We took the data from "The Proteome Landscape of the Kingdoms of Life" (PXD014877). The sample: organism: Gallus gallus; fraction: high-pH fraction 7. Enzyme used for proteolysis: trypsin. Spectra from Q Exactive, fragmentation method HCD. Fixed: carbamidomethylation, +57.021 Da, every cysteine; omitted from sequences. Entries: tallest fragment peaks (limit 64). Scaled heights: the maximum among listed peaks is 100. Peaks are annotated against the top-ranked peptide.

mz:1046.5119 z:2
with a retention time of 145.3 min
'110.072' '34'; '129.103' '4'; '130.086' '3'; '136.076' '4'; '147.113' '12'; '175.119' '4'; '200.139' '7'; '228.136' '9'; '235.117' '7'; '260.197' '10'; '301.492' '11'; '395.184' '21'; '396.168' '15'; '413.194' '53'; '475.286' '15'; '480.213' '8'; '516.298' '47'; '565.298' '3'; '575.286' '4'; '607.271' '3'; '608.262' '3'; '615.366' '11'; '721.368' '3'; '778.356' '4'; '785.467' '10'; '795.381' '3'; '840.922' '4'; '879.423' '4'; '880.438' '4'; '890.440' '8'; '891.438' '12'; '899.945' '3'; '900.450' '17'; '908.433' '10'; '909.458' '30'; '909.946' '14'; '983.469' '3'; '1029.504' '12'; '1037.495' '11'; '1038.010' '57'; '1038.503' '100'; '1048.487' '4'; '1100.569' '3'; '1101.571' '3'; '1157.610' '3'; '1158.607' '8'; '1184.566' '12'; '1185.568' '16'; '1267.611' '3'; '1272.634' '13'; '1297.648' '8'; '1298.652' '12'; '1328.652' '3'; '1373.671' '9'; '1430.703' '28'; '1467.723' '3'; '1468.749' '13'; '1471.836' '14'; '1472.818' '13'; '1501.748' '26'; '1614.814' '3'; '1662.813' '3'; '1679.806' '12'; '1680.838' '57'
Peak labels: [(147.11, "y1"), (260.20, "y2"), (475.29, "y4"), (879.42, "y8"), (1037.50, "y10"), (1184.57, "y11"), (1297.65, "y12"), (413.19, "b3"), (795.38, "b7"), (129.10, "y1-H2O"), (130.09, "y1-NH3"), (1662.81, "y16-NH3"), (899.95, "y17-H2O++"), (395.18, "b3-H2O"), (396.17, "b3-NH3"), (607.27, "b5-H2O"), (778.36, "b7-NH3"), (891.44, "b8-NH3"), (1038.50, "b9-NH3"), (1038.01, "precursor-NH3++"), (235.12, "int(HP)"), (110.07, "imm. H"), (1185.57, "y11 M+1"), (1298.65, "y12 M+1")]
Sequence: QFHPDGLIFGTGTMDSQIK
Confidence: 0.99
Mods: none | Mass error: -0.1 ppm | Share of listed intensity explained: 49% | Bonds covered: 8 of 18 | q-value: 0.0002 | Measured neutral mass: 2091.009 Da | Residues whose order the peaks leave open: Q1-H3, P4-L7, G10-T11, G12-D15, S16-Q17